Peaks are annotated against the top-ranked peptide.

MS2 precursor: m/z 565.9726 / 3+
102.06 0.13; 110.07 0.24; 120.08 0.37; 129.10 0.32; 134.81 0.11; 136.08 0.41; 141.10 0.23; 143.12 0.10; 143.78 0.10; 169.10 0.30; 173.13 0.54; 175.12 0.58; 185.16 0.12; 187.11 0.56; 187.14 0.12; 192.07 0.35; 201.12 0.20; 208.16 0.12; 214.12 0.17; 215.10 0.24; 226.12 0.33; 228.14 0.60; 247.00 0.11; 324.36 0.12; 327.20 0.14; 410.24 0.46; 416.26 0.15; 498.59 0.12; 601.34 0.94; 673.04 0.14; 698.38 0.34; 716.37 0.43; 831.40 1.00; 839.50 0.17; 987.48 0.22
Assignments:
y1 175.12
y3 416.26
y5 601.34
y6 716.37
y7 831.40
y9 987.48
b2 228.14
b3 327.20
b4-H2O 410.24
internal PA-CO 141.10
internal PA 169.10
internal VT-CO 173.13
internal VD-CO 187.11
internal VT 201.12
internal NV 214.12
internal VD 215.10
internal PAG 226.12
Candidate peptides:
1. INVTIPAGVDDGQQLR - 0.99
Modified residues: none
Formula: C72H122N22O25
Precursor mass error: +0.5 ppm
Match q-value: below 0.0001
Species: Bacillus subtilis

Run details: This sample is of Bacillus subtilis subsp. subtilis str. 168 origin. The sample: strain: 168. Enzyme used for proteolysis: trypsin. The data come from Q Exactive.